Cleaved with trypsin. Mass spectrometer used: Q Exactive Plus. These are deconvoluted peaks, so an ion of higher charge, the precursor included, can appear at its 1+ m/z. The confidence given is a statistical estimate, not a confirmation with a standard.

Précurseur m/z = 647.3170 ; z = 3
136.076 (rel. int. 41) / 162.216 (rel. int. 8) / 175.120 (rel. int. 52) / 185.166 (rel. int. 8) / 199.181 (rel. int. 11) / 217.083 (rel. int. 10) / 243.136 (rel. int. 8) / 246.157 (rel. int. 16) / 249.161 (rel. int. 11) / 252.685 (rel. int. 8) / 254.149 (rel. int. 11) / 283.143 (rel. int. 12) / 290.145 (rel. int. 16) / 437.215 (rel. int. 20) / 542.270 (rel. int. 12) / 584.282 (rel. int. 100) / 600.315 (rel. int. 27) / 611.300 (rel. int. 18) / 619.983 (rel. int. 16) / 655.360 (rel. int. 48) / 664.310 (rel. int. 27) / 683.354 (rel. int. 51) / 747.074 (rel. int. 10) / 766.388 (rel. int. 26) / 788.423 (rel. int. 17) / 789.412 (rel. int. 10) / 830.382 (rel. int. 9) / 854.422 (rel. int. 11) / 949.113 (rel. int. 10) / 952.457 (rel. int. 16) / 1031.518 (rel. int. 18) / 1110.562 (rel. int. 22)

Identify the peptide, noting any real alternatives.
YIQHLPTAGEM[Oxidation]VFFDR, probability 99%

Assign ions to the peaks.
584.282 (y4), 175.120 (y1), 683.354 (y5), 655.360 (b5), 136.076 (imm Y), 766.388 (y6-CH4SO), 1110.562 (b10), 437.215 (y3), 952.457 (y8-CH4SO), 290.145 (y2), 542.270 (b4), 249.161 (a2), 830.382 (y6)

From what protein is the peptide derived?
GDP-polyphosphate phosphotransferase (ppk2, Q9I6Z1), residues 169 to 184.

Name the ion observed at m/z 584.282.
m/z 584.282 is due to y4, that is, the last 4 residues (FFDR), charge 1+.

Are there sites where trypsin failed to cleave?
None.

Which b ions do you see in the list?
b4, b5 and b10.